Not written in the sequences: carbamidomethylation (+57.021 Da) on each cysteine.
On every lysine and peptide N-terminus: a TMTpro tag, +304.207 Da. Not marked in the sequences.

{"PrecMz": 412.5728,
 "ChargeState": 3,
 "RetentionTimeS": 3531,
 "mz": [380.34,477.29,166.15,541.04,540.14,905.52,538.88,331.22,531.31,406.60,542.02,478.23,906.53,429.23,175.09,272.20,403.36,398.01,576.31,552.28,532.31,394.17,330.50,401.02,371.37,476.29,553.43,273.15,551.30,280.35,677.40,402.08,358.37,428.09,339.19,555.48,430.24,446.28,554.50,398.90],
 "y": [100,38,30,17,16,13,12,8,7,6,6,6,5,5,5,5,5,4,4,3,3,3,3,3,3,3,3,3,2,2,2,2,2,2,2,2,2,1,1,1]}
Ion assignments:
ion	m/z
y(1)	175.09
y(2)	331.22
y(2)²⁺	166.15
y(3)	446.28
y(4)²⁺	280.35
y(6)²⁺	380.34
b(2)	477.29
b(3)	576.31
b(4)	677.40
b(6)	905.52
b(7)²⁺	531.31
b(2) 13C	478.23
b(6) 13C	906.53
Best hit: GDVTIDRR [99%]
Modified residues: only the fixed ones
Precursor mass error: +0.9 ppm
Matched intensity: 65%
Bond coverage: 6 of 7
Source protein: Pleckstrin homology domain-containing family A member 5 (PLEKHA5, Q9HAU0)
Protein positions: 573-580
Species: Homo sapiens

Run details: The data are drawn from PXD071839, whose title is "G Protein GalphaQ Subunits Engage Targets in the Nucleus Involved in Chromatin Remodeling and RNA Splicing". Derived from Homo sapiens. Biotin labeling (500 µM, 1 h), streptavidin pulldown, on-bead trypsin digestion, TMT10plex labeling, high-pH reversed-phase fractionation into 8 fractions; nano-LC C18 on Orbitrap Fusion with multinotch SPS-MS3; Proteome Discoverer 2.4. Sample conditions: strain: HEK293A; material: cells; extract: streptavidin pulldown of biotinylated proteins; multiplexed conditions: Galphaq(Q209L)-TurboID, Galphaq(wild type)-TurboID, TurboID-CaaX control. Digestion enzyme: trypsin. Instrument: Orbitrap Fusion, CID. Fragment tolerance: 0.5 m/z.